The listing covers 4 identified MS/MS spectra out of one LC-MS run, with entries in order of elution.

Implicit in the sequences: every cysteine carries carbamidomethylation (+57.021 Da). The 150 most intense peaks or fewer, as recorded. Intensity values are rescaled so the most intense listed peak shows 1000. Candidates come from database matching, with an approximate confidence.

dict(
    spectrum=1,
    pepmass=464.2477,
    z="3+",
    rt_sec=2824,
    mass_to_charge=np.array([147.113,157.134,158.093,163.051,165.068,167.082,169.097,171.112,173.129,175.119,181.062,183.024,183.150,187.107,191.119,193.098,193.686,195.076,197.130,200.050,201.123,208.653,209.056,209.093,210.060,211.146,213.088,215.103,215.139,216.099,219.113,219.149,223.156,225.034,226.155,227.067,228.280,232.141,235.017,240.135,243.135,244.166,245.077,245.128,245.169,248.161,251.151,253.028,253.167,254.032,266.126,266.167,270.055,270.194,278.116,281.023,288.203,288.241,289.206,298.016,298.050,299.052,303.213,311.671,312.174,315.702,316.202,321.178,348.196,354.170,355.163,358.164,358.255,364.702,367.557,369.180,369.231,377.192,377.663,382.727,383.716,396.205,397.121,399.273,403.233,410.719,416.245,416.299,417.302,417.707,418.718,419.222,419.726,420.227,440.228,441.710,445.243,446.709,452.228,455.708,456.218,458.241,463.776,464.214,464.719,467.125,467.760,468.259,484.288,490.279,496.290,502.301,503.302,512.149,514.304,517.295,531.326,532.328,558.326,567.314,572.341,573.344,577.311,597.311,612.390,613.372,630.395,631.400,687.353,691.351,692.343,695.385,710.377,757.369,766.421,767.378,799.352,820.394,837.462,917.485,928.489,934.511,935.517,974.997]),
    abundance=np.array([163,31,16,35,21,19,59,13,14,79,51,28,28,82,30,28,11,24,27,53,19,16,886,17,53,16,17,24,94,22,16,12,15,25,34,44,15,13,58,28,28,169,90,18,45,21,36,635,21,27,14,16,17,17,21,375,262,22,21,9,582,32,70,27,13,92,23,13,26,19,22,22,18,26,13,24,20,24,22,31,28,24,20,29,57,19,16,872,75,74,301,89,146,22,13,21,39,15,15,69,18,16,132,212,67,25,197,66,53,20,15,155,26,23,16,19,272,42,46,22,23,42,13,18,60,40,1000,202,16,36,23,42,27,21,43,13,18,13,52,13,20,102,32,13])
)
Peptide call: IEDVPAAHISNPK
Confidence in the match: fairly high
Other candidates: -
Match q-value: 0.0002; Species: Bombyx mori; Residues whose order the peaks leave open: I1-E2, S10-N11
Annotated peaks: 467.760 is y9^2; 244.166 is y2; 147.113 is y1; 934.511 is y9; 215.139 is a2; 468.259 is y9^2 iso1; 837.462 is y8; 558.326 is y5; 245.169 is y2 iso1; 766.421 is y7; 695.385 is y6; 445.243 is y4; 226.155 is y2-18; 935.517 is y9 iso1; 243.135 is b2; 383.716 is y7^2; 348.196 is y6^2; 358.164 is b3; 928.489 is b9-18; 517.295 is y10^2; 410.719 is y8-17^2; 458.241 is precursor-18^3; 917.485 is y9-17

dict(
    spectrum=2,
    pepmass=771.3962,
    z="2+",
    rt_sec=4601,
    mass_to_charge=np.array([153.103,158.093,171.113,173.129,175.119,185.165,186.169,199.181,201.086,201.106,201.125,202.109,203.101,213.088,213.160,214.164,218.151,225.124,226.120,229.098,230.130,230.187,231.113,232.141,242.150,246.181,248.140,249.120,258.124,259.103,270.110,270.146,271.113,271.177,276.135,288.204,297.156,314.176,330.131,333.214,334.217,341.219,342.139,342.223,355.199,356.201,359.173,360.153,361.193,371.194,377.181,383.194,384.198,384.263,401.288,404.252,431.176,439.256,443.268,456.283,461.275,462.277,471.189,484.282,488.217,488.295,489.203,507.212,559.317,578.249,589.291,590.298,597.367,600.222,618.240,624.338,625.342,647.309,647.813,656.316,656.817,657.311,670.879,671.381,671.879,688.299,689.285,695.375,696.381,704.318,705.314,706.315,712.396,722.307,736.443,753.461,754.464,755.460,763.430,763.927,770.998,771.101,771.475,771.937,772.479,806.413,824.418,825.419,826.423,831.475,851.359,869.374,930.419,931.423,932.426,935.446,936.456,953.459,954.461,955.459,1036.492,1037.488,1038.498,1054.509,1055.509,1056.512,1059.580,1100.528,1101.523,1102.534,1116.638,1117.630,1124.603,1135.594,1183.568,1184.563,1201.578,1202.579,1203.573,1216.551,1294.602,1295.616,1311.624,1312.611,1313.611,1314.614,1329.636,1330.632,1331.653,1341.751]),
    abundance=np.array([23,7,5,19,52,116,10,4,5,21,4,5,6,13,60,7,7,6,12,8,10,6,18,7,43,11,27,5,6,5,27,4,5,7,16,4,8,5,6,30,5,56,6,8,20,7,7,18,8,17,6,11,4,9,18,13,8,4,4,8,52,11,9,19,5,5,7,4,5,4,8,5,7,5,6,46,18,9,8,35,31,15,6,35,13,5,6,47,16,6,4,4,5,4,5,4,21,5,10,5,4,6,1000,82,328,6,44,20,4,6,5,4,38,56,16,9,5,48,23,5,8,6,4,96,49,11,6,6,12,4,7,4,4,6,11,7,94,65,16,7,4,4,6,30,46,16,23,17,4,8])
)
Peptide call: VLQFTEEAYGASVK
Confidence in the match: high
Other candidates: -
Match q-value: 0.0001; Residues whose order the peaks leave open: V1-L2, V13-K14
Annotated peaks: 185.165 is a2; 1054.509 is y10; 1201.578 is y11; 1202.579 is y11 iso1; 213.160 is b2; 341.219 is b3; 461.275 is y5; 1055.509 is y10 iso1; 953.459 is y9; 695.375 is y7; 624.338 is y6; 1313.611 is y12-17 iso1; 824.418 is y8; 242.150 is internal LQ; 656.316 is y12-18^2; 656.817 is y12-18^2 iso1; 1312.611 is y12-17; 333.214 is y3; 248.140 is internal QF-28; 954.461 is y9 iso1; 1329.636 is y12; 825.419 is y8 iso1; 625.342 is y6 iso1; 1330.632 is y12 iso1; 1314.614 is y12-17 iso2; 276.135 is internal QF; 696.381 is y7 iso1; 1203.573 is y11 iso2; 404.252 is y4; 462.277 is y5 iso1; 1056.512 is y10 iso2; 246.181 is y2; 1183.568 is y11-18; 186.169 is a2 iso1; 935.446 is y9-18; 1036.492 is y10-18; 342.223 is b3 iso1; 431.176 is internal TEEA; 359.173 is internal QFT-18; 1184.563 is y11-18 iso1; 214.164 is b2 iso1; 806.413 is y8-18; 1311.624 is y12-18; 377.181 is internal QFT; 1037.488 is y10-18 iso1; 330.131 is internal EEA; 955.459 is y9 iso2; 201.086 is internal EA; 334.217 is y3 iso1; 936.456 is y9-18 iso1; 826.423 is y8 iso2; 1038.498 is y10-18 iso2; 507.212 is internal FTEE; 443.268 is y5-18

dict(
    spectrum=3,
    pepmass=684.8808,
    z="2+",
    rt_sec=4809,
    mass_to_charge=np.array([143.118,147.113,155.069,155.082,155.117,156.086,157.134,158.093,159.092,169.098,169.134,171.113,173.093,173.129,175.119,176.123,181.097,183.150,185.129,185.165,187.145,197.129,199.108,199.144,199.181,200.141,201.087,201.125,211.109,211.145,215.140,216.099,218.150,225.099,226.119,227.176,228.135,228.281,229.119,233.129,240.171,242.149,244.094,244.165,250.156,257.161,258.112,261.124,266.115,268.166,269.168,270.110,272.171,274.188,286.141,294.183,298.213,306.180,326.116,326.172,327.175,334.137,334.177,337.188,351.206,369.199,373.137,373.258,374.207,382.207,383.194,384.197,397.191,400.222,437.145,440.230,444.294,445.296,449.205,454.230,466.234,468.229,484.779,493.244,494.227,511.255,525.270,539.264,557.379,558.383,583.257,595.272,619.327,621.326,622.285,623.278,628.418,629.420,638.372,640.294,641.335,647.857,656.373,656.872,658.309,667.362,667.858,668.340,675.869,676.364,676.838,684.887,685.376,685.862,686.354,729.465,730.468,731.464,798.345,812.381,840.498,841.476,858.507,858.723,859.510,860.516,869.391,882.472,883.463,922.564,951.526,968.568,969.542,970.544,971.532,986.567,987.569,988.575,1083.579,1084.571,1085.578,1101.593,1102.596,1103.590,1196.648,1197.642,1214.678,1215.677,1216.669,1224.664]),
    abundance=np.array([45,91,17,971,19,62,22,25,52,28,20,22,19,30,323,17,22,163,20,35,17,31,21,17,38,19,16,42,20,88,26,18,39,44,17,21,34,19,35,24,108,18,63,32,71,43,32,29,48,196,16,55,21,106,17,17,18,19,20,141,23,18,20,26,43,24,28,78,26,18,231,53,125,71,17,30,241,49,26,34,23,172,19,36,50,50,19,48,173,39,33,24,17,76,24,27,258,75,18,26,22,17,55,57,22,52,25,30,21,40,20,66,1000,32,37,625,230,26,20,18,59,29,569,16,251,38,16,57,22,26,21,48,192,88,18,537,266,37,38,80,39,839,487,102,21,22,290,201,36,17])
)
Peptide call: GPLDQETAIAVVR
Confidence in the match: high
Other candidates: -
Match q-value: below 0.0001; Species: Bombyx mori; Residues whose order the peaks leave open: none
Annotated peaks: 155.082 is b2; 1101.593 is y10; 729.465 is y7; 858.507 is y8; 986.567 is y9; 1102.596 is y10 iso1; 175.119 is y1; 1214.678 is y11; 987.569 is y9 iso1; 628.418 is y6; 859.510 is y8 iso1; 444.294 is y4; 383.194 is b4; 730.468 is y7 iso1; 1215.677 is y11 iso1; 268.166 is b3; 969.542 is y9-17; 557.379 is y5; 183.150 is internal PL-28; 326.172 is internal PLD; 240.171 is a3; 274.188 is y2; 1103.590 is y10 iso2; 211.145 is internal PL; 970.544 is y9-17 iso1; 1084.571 is y10-17; 373.258 is y3; 629.420 is y6 iso1; 250.156 is b3-18; 244.094 is internal DQ; 156.086 is b2 iso1; 840.498 is y8-18; 656.872 is y12^2 iso1; 656.373 is y12^2; 384.197 is b4 iso1; 511.255 is b5; 494.227 is b5-17; 445.296 is y4 iso1; 143.118 is internal AV-28; 257.161 is y2-17; 201.125 is internal LD-28; 676.364 is precursor-17^2; 1085.578 is y10-17 iso1; 558.383 is y5 iso1; 1083.579 is y10-18; 860.516 is y8 iso2; 988.575 is y9 iso2; 493.244 is b5-18; 229.119 is internal LD; 454.230 is internal PLDQ; 258.112 is internal QE; 841.476 is y8-17; 373.137 is internal DQE; 640.294 is b6; 158.093 is y1-17; 622.285 is b6-18; 327.175 is internal PLD iso1; 1197.642 is y11-17; 157.134 is internal AI-28; 171.113 is internal AV; 675.869 is precursor-18^2; 185.129 is internal AI; 484.779 is y9-18^2; 173.093 is internal TA; 216.099 is internal DQ-28; 812.381 is b8; 199.144 is internal VV; 176.123 is y1 iso1; 647.857 is y12-17^2; 269.168 is b3 iso1

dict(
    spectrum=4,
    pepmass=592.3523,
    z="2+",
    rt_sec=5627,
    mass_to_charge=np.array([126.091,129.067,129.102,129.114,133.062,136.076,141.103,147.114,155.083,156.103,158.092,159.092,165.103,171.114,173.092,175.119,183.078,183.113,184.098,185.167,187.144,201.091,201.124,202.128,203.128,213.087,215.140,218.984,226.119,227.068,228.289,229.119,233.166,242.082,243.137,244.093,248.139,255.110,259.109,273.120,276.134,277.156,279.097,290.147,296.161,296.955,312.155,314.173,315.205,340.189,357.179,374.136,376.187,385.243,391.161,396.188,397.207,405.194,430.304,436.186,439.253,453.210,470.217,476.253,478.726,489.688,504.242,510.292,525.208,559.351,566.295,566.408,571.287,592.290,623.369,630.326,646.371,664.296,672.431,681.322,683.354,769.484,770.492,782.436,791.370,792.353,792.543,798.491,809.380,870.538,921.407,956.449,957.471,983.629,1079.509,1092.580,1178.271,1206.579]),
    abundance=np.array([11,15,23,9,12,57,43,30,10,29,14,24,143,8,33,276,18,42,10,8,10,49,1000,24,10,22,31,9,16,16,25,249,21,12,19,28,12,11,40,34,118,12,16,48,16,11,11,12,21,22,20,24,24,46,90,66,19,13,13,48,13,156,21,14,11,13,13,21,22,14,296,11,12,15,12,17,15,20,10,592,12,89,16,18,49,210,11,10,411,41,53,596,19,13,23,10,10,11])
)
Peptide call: EAITPLEVALK
Confidence in the match: fairly high
Other candidates: -
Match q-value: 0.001; Species: Bombyx mori; Residues whose order the peaks leave open: E1-A2, V8-L10
Annotated peaks: 769.484 is y7; 201.091 is b2; 385.243 is y7^2; 870.538 is y8; 173.092 is a2; 147.114 is y1; 129.102 is y1-18; 397.207 is b4-18; 183.078 is b2-18; 296.161 is b3-18; 770.492 is y7 iso1; 559.351 is y5; 430.304 is y4; 983.629 is y9; 314.173 is b3; 672.431 is y6
Probably co-isolated: DIFQDIYDR, 2+, precursor 592.78. Ions: 175.119 is y1; 229.119 is b2; 290.147 is y2; 376.187 is b3; 453.210 is y3; 566.295 is y4; 681.322 is y5; 809.380 is y6; 956.449 is y7

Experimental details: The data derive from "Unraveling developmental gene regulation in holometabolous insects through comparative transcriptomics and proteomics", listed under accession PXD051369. The specimen is from Bombyx mori. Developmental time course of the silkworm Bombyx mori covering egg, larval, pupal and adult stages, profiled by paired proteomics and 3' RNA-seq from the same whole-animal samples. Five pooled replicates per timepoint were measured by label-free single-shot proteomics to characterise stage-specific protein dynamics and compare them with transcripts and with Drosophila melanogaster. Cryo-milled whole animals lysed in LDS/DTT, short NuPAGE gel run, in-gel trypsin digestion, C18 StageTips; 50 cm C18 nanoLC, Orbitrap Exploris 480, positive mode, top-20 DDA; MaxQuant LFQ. The sample: material: whole animal; time: pupa, day 3 post-pupation; stage: pupa. Peptides were produced with trypsin as the protease. Instrument: Orbitrap Exploris 480, HCD.